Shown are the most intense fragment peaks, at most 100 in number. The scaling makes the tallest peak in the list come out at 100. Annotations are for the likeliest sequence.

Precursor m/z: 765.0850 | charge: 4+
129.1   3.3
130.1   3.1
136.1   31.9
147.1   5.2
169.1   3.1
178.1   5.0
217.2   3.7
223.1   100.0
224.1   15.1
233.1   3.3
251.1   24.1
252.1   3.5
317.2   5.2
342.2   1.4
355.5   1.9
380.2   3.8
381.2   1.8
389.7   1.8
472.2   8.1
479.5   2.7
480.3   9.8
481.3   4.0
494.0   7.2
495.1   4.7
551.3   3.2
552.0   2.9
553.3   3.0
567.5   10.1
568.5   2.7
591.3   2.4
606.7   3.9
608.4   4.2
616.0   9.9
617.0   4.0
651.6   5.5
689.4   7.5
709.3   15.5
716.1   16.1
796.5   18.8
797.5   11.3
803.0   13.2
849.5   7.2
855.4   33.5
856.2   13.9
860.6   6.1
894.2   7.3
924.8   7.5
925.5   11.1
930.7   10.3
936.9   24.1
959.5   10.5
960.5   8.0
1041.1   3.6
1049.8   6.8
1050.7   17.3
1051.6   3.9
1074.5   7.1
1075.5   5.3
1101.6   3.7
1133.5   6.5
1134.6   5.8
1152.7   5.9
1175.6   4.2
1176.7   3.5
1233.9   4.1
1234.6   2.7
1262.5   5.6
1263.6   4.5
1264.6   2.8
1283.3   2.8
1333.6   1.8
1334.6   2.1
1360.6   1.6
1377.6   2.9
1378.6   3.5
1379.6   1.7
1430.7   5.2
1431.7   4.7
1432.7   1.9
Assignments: y1 +K (147.1), y3 +GL (317.2), y4 +Y (480.3), y5 +Q (608.4), y6 +T (709.3), y7 +S (796.5), y8 +Y (959.5), y9 +D (1074.5), y10 +T (1175.6), y11 +S (1262.5), y12 +A (1333.6), y13 +P (1430.7), y13++ (716.1), y22+++ (855.4), y24+++ +ED (936.9), b2 +SY (251.1), b3 +E (380.2), y5-NH3 (591.3), b2-H2O (233.1), a2 (223.1), imm Y (136.1), y4 iso1 (481.3), y7 iso1 (797.5), y8 iso1 (960.5), y9 iso1 (1075.5), y10 iso1 (1176.7), y11 iso1 (1263.6), y13 iso1 (1431.7)
Sequences that fit: {"SYEDPYCDDRVHFPASTDYSTQYGLK": "99%"}
Formula: C135H189N33O47S
Precursor mass error: -0.8 ppm
Backbone bonds with an ion: 15 of 25
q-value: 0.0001
Measured neutral mass: 3056.311 Da
Stretches of unproven order: S1-Y2, P5-F13, G24-L25

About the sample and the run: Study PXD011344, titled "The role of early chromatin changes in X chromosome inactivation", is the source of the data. This one is from Mus musculus. Sample details: strain: TX1072 female embryonic stem cell line or derived clone; material: embryonic stem cell nuclear extract; extract: anti-FLAG immunoprecipitation, on-bead digest. Protease: trypsin. Fragmentation: HCD; instrument: Orbitrap Fusion. Expect fragment mass errors of up to 0.5 m/z.